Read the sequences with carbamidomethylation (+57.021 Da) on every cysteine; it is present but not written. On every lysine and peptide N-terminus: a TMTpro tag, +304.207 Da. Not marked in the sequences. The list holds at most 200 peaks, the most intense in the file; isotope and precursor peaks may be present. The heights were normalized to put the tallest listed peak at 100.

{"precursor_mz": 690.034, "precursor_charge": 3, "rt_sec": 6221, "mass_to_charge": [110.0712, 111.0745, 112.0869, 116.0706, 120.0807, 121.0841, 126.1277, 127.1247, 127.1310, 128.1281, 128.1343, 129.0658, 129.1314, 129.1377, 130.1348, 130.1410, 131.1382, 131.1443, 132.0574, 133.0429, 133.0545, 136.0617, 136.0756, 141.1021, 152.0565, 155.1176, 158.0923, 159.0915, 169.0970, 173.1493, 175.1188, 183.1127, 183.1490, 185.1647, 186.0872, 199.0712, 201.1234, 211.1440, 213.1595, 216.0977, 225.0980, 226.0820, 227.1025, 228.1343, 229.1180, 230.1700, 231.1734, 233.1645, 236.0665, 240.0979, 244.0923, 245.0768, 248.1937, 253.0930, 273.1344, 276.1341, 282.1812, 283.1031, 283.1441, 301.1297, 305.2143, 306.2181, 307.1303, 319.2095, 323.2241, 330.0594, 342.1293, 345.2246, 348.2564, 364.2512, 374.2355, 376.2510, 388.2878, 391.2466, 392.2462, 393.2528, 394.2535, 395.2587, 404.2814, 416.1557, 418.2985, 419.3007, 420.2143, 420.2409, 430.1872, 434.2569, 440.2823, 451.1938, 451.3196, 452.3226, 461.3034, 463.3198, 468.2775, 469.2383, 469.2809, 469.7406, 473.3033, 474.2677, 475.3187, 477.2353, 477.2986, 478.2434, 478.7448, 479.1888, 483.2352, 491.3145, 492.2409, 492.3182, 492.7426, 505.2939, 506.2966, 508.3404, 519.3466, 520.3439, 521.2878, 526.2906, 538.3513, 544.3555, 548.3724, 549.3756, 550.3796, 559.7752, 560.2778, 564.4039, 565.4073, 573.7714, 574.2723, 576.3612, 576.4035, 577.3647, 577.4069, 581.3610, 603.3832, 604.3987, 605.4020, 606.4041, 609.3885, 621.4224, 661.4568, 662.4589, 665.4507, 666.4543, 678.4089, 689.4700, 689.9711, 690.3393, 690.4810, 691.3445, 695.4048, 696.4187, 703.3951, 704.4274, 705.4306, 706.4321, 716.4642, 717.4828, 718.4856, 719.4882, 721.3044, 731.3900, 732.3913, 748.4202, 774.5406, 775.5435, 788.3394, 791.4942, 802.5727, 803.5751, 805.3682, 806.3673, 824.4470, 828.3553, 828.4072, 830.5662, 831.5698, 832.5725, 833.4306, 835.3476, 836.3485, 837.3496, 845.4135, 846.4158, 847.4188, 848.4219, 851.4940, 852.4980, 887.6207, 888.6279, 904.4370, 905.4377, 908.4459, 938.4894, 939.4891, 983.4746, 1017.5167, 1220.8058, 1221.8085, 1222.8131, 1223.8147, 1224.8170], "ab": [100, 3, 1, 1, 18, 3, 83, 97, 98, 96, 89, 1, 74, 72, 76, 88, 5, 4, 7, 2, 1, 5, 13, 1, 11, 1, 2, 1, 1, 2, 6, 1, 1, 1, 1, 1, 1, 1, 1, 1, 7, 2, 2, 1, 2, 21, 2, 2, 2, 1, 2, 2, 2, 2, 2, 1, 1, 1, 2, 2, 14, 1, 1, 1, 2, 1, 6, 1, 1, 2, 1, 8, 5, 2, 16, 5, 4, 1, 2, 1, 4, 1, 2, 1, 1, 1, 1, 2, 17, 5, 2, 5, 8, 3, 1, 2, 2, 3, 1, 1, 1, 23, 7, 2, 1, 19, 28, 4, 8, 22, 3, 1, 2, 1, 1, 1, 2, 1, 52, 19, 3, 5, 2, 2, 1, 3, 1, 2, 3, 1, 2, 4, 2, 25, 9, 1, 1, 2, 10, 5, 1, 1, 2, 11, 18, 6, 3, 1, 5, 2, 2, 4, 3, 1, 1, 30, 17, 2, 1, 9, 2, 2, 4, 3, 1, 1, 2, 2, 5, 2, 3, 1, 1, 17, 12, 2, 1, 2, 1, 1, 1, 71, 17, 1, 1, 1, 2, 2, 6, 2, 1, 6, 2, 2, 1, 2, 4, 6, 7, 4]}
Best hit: YINENLIVN(+0.98)TDELGR 80%
Peaks accounted for:
- 127.1310: tag reporter
- 127.1247: tag reporter
- 128.1281: tag reporter
- 128.1343: tag reporter
- 130.1410: tag reporter
- 126.1277: tag reporter
- 130.1348: tag reporter
- 129.1314: tag reporter
- 129.1377: tag reporter
- 305.2143: whole tag
- 136.0756: Y immonium
- 468.2775: b(1)
- 938.4894: b(5)
- 175.1188: y(1)
- 904.4370: y(8)
- 695.4048: b(3)
- 805.3682: y(7)
- 131.1382: tag reporter
- 581.3610: b(2)
- 131.1443: tag reporter
- 824.4470: b(4)
- 474.2677: y(4)
- 939.4891: b(5) isotope
- 905.4377: y(8) isotope
- 158.0923: y(1)-NH3
- 806.3673: y(7) isotope
- 440.2823: a(1)
- 112.0869: R-NH3 immonium
- 788.3394: y(7)-NH3
- 1017.5167: y(9)
- 306.2181: whole tag isotope
- 345.2246: y(3)
- 469.2809: b(1) isotope

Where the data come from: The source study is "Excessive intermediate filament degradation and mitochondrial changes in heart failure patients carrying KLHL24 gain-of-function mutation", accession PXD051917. Taxon: Homo sapiens. enzyme=trypsin. Spectra from Orbitrap Exploris 480, fragmentation method HCD.